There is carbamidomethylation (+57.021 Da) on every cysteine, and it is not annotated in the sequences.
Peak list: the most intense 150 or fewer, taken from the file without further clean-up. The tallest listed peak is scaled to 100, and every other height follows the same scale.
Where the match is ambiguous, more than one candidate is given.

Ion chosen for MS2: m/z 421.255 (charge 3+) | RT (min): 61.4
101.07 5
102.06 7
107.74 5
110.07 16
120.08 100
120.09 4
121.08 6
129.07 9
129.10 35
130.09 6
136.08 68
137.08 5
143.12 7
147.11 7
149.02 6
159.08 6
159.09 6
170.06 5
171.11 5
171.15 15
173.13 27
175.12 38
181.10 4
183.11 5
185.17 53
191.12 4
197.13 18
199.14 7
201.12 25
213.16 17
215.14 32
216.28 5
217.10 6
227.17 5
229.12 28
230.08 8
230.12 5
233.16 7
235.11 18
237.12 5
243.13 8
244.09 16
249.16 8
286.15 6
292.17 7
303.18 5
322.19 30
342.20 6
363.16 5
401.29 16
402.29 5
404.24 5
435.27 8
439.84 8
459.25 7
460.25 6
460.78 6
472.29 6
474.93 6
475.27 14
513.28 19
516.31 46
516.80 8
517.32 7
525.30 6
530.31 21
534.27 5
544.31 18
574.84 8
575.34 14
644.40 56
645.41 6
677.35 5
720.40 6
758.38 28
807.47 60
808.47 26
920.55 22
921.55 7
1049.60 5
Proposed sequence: IVQ[Deamidated]IYKDLLR
Assignment confidence: 99%
Not ruled out: none in contention
Bond coverage: 8 of 9 | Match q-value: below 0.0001 | Taxon: Homo sapiens | Precursor neutral mass: 1260.743 Da
Identified fragments: 175.12 y1, 401.29 y3, 516.31 y4, 644.40 y5, 807.47 y6, 404.24 y6(2+), 920.55 y7, 460.78 y7(2+), 1049.60 y8, 525.30 y8(2+), 574.84 y9(2+), 213.16 b2, 342.20 b3, 185.17 a2, 136.08 imm Y, 137.08 imm Y 13C, 402.29 y3 13C, 517.32 y4 13C, 645.41 y5 13C, 808.47 y6 13C, 921.55 y7 13C

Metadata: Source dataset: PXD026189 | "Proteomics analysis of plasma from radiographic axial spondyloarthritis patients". The material is from Homo sapiens. The sample: material: depleted plasma; treatment: adalimumab; clinical group: axial spondyloarthritis, non-responder. The protein sample was treated with trypsin for digestion. For these measurements the instrument was Q Exactive HF.